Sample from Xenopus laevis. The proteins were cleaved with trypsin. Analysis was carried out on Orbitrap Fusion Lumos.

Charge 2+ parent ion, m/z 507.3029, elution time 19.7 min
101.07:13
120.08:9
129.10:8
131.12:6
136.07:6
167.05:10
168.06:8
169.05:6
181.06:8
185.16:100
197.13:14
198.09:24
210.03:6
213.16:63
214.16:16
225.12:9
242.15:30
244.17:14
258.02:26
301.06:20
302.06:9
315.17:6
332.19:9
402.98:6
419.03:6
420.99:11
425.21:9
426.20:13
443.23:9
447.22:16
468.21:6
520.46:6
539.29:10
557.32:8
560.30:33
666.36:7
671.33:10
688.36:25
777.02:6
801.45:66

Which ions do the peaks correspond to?
mz,ion
185.16,a2
801.45,y7
213.16,b2
560.30,y5
242.15,int LQ
688.36,y6
447.22,y4
214.16,int LQ-28
101.07,imm Q
671.33,y6-17
332.19,y3
129.10,y1-18
315.17,y3-17

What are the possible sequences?
LVLQIDNAK [90%] or IVLQIDNAK [10%]
The I/L forms fit the peaks equally well.

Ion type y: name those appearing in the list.
y3, y4, y5, y6 and y7.